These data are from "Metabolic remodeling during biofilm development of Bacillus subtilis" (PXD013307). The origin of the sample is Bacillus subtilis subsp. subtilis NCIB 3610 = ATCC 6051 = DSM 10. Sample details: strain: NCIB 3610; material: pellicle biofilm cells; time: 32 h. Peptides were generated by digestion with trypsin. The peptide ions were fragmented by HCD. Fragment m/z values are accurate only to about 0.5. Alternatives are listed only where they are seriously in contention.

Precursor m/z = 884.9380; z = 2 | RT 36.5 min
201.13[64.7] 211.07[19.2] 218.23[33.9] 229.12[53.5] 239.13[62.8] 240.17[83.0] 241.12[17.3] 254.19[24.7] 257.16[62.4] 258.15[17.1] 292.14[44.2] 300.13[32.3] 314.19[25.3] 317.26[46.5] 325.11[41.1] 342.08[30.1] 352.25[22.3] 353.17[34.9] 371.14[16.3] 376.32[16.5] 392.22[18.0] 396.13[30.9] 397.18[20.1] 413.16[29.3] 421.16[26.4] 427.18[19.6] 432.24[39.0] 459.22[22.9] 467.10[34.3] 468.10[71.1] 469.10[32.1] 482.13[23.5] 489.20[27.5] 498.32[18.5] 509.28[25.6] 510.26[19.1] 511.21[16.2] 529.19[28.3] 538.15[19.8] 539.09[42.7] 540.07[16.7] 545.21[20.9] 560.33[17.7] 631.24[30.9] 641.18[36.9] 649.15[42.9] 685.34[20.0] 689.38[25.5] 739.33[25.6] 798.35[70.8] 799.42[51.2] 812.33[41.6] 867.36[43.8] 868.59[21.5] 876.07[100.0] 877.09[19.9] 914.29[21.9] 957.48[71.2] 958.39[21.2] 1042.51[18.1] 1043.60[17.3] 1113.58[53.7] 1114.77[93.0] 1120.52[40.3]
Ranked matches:
- DLYKEYPDEAIDVAK	almost certain
Monoisotopic mass: 1767.8567 Da
Precursor mass error: +2.7 ppm
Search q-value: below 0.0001
Organism: Bacillus subtilis
Precursor neutral mass: 1767.861 Da
Order not shown by the fragments: D1-L2, K4-E5, P7-A10, A14-K15
Peak assignments:
201.13[64.7](a2) 211.07[19.2](b2-H2O) 218.23[33.9](y2) 229.12[53.5](b2) 239.13[62.8](unknown) 240.17[83.0](unknown) 241.12[17.3](unknown) 254.19[24.7](unknown) 257.16[62.4](unknown) 258.15[17.1](unknown) 292.14[44.2](unknown) 300.13[32.3](unknown) 314.19[25.3](unknown) 317.26[46.5](y3) 325.11[41.1](unknown) 342.08[30.1](unknown) 352.25[22.3](unknown) 353.17[34.9](unknown) 371.14[16.3](unknown) 376.32[16.5](unknown) 392.22[18.0](b3) 396.13[30.9](unknown) 397.18[20.1](unknown) 413.16[29.3](unknown) 421.16[26.4](unknown) 427.18[19.6](unknown) 432.24[39.0](y4) 459.22[22.9](unknown) 467.10[34.3](unknown) 468.10[71.1](unknown) 469.10[32.1](unknown) 482.13[23.5](unknown) 489.20[27.5](unknown) 498.32[18.5](unknown) 509.28[25.6](unknown) 510.26[19.1](unknown) 511.21[16.2](unknown) 529.19[28.3](unknown) 538.15[19.8](unknown) 539.09[42.7](unknown) 540.07[16.7](unknown) 545.21[20.9](y5) 560.33[17.7](unknown) 631.24[30.9](b5-H2O) 641.18[36.9](unknown) 649.15[42.9](unknown) 685.34[20.0](unknown) 689.38[25.5](y12²⁺) 739.33[25.6](unknown) 798.35[70.8](unknown) 799.42[51.2](unknown) 812.33[41.6](b6) 867.36[43.8](unknown) 868.59[21.5](unknown) 876.07[100.0](prec-H2O²⁺) 877.09[19.9](unknown) 914.29[21.9](unknown) 957.48[71.2](y9) 958.39[21.2](y9 13C) 1042.51[18.1](unknown) 1043.60[17.3](unknown) 1113.58[53.7](unknown) 1114.77[93.0](unknown) 1120.52[40.3](y10)